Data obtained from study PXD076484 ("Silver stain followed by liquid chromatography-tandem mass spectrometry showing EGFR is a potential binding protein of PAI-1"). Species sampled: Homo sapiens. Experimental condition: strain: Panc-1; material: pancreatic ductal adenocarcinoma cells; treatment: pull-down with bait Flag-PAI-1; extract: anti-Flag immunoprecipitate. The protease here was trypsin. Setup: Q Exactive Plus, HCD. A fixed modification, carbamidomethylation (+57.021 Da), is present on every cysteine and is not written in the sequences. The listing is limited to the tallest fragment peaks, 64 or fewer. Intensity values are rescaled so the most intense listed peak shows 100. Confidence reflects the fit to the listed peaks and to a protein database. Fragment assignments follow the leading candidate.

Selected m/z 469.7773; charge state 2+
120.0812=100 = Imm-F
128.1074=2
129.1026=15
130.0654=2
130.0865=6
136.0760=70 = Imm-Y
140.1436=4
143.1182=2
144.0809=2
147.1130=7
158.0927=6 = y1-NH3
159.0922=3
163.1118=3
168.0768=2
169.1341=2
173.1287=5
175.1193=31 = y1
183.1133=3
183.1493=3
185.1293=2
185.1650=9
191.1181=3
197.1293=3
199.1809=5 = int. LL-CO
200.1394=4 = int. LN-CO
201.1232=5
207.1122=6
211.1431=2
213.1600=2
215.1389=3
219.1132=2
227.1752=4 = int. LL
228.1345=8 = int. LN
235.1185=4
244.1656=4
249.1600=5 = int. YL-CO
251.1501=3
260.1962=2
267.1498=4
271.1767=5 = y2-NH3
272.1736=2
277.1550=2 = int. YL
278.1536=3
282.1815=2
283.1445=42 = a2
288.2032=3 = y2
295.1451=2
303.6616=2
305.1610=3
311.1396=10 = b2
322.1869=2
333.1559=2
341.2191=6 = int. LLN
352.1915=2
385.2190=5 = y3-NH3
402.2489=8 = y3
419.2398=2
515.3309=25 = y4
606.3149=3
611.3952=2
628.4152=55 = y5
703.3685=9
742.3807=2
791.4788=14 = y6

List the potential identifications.
1. FYLLNIR 99%